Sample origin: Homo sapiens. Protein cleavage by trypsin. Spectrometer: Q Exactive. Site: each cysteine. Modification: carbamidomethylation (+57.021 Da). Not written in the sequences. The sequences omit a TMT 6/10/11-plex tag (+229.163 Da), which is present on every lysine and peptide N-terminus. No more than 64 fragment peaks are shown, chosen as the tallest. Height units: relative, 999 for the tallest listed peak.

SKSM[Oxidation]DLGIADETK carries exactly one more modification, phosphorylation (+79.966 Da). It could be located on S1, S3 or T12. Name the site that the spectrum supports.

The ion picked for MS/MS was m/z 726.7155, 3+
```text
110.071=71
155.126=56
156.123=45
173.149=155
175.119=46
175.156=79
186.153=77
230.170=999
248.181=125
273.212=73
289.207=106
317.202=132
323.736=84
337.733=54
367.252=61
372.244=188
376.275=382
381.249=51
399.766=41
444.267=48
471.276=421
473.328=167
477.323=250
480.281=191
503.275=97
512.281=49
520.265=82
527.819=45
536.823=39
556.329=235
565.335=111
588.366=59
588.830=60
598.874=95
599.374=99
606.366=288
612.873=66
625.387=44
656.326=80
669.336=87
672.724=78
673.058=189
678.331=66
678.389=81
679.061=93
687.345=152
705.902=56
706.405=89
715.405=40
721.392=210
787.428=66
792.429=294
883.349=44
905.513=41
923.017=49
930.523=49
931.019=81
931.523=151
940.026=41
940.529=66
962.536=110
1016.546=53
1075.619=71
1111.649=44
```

The site of modification is S3; the peptide is SKS[Phospho]M[Oxidation]DLGIADETK. Agreement with b1 at 317.202 and b2^2+ at 337.733 is found for S3 but not for S1. Agreement with y2 at 477.323, y3 at 606.366 and y5 at 792.429 is found for S3 but not for T12.

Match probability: 0.98
Fragment assignments:
230.170,tag ion
289.207,a1
317.202,b1
337.733,b2^2+
372.244,b3-H3PO4^2+
376.275,y1
477.323,y2
503.275,b5-H3PO4^2+
606.366,y3
721.392,y4
792.429,y5
905.513,y6
962.536,y7
1075.619,y8